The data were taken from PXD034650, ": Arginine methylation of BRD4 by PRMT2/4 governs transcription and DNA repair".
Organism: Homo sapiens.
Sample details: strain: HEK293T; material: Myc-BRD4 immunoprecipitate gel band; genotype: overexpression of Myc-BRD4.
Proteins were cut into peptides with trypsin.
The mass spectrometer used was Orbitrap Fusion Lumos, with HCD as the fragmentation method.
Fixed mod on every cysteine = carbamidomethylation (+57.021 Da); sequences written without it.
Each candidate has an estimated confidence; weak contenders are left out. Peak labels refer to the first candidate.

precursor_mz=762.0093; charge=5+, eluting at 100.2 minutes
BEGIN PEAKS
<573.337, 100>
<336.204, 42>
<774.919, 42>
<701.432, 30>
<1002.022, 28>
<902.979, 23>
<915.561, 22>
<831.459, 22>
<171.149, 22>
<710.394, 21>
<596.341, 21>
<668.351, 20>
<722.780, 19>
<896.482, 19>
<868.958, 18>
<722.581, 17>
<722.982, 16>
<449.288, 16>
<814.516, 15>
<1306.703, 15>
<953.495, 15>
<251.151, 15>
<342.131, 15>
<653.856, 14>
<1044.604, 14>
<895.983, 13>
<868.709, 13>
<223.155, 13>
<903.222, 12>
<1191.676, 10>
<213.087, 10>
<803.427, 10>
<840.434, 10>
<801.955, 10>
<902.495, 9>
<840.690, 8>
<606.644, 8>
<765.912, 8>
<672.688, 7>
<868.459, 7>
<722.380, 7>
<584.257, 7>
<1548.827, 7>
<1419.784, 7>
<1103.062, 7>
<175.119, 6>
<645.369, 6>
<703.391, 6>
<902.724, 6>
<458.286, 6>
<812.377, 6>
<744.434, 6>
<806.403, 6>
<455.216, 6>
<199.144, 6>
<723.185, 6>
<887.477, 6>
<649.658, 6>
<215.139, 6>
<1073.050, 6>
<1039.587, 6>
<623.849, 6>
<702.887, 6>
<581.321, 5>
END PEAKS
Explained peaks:
- y5, 573.337
- b3, 336.204
- y13^2, 774.919
- y6, 701.432
- y17^2, 1002.022
- y8, 915.561
- y14^2, 831.459
- a2, 171.149
- y12^2, 710.394
- y10^2, 596.341
- y17^3, 668.351
- y31^5 M+2, 722.780
- y15^2 M+1, 896.482
- y31^5 M+1, 722.581
- y31^5 M+3, 722.982
- b4, 449.288
- y7, 814.516
- y11, 1306.703
- y16^2, 953.495
- internal HI, 251.151
- internal PDE, 342.131
- y11^2, 653.856
- y9, 1044.604
- y15^2, 895.983
- internal HI-28, 223.155
- y10, 1191.676
- internal PD, 213.087
- b14^2, 801.955
- b16^2, 902.495
- y13-18^2, 765.912
- b18^3, 672.688
- y31^5, 722.380
- internal PDEIE, 584.257
- y13, 1548.827
- y12, 1419.784
- y1, 175.119
- y8^2, 458.286
- b13^2, 744.434
- internal PDEI, 455.216
- b2, 199.144
- internal TL, 215.139
- b19^2, 1073.050
- b11^2, 623.849
Rank 1: VVHIIQSREPSLKN[Deamidated]SNPDEIEIDFETLKPSTLR
Confidence: 65%
Close rivals: VVHIIQSREPSLKNSN[Deamidated]PDEIEIDFETLKPSTLR (25%)
These differ only in where the modification sits.
Species: Homo sapiens